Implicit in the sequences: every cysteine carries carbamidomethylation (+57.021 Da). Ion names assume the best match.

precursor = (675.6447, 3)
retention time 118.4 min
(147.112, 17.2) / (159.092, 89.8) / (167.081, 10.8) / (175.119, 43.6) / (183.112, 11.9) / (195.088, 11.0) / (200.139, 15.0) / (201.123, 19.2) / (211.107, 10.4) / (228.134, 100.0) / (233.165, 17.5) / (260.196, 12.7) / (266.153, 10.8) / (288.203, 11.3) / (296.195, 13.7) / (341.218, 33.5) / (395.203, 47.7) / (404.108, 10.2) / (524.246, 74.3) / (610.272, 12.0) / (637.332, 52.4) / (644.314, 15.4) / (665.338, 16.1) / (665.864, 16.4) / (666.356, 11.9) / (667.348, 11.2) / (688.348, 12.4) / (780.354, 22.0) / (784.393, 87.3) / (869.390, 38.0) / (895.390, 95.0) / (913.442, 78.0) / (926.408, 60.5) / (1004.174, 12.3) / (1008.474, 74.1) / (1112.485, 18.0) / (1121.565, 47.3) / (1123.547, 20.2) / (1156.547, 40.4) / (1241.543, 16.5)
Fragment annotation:
m/z 175.119: y1
m/z 395.203: y3
m/z 524.246: y4
m/z 637.332: y5
m/z 784.393: y6
m/z 913.442: y7
m/z 1156.547: y9
m/z 195.088: b2
m/z 610.272: b5
m/z 869.390: b8
m/z 926.408: b9
m/z 1112.485: b10
m/z 1241.543: b11
m/z 159.092: immonium W
Best match: HGTWQTSAGWEFIEGYR (confident, 99%)
Mods: none
Chemical formula: C93H125N25O27
Mass error: -2.7 ppm
Share of listed intensity explained: 51%
Cleavages seen: 10 of 16
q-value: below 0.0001
Protein match: Vitamin B12 transporter BtuB (btuB, Q8X714)
Position in protein: 388-404
Taxon: Escherichia coli

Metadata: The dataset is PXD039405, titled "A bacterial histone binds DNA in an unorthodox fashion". Experimental condition: organism: Bdellovibrio bacteriovorus; material: cells; extract: whole cell extract; method: Q Exactive, HCD, 120 min gradient. Proteins were cut into peptides with trypsin. Fragmentation used: HCD.